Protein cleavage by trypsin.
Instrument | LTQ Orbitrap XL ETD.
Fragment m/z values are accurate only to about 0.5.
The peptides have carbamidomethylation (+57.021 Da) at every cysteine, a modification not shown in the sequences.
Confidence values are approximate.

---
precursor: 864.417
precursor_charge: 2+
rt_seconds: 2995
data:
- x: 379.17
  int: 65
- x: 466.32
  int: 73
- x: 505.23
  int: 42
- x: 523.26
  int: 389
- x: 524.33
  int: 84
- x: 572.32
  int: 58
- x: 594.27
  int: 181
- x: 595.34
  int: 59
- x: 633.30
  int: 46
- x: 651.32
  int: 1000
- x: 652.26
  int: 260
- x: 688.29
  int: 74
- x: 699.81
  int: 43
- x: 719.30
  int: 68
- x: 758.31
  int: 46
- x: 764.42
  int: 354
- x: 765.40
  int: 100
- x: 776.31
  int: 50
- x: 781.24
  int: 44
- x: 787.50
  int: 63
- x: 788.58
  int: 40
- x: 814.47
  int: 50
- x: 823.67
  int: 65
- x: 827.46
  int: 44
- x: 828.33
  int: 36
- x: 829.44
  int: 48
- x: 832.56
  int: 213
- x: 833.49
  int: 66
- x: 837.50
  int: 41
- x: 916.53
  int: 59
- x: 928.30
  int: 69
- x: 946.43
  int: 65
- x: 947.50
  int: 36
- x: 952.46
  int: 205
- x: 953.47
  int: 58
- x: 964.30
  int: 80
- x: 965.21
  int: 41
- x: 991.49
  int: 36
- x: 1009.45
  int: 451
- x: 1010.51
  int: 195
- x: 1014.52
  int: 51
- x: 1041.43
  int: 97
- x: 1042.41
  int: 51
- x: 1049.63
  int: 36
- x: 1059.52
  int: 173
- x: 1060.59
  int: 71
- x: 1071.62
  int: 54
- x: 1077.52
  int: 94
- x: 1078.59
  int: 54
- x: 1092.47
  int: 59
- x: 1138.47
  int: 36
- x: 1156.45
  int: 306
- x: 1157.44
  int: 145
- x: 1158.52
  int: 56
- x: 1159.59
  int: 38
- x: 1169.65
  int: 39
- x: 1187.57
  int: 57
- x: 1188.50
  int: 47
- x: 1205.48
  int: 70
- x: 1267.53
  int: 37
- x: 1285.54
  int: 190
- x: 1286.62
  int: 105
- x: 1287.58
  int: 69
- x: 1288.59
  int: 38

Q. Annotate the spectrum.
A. 379.17 (y3 +FGR); 466.32 (y4 +S); 523.26 (y5 +G); 594.27 (y6 +A); 651.32 (y7 +G); 764.42 (y8 +L); 952.46 (y10 +ST); 1009.45 (y11 +G); 1156.45 (y12 +M[Oxidation]); 1285.54 (y13 +E); 699.81 (y14++ +L); 572.32 (b5); 719.30 (b6 +M[Oxidation]); 776.31 (b7 +G); 964.30 (b9 +ST); 1077.52 (b10 +L); 1205.48 (b12 +GA); 633.30 (y7-H2O); 991.49 (y11-H2O); 1138.47 (y12-H2O); 1267.53 (y13-H2O); 758.31 (b7-H2O); 946.43 (b9-H2O); 1059.52 (b10-H2O); 1187.57 (b12-H2O); 524.33 (y5 iso1); 595.34 (y6 iso1); 652.26 (y7 iso1); 765.40 (y8 iso1); 947.50 (b9-H2O iso1); 953.47 (y10 iso1); 965.21 (b9 iso1); 1010.51 (y11 iso1); 1060.59 (b10-H2O iso1); 1078.59 (b10 iso1); 1157.44 (y12 iso1); 1188.50 (b12-H2O iso1); 1286.62 (y13 iso1)

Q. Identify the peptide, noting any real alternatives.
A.
1. LTDLEM[Oxidation]GSTLGAGSFGR | 99%

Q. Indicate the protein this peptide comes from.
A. cAMP-dependent protein kinase catalytic subunit 2 (ECC02_001295, A0A7J6YFK8), residues 19 to 35; the same sequence is also encoded elsewhere (other genes: 1).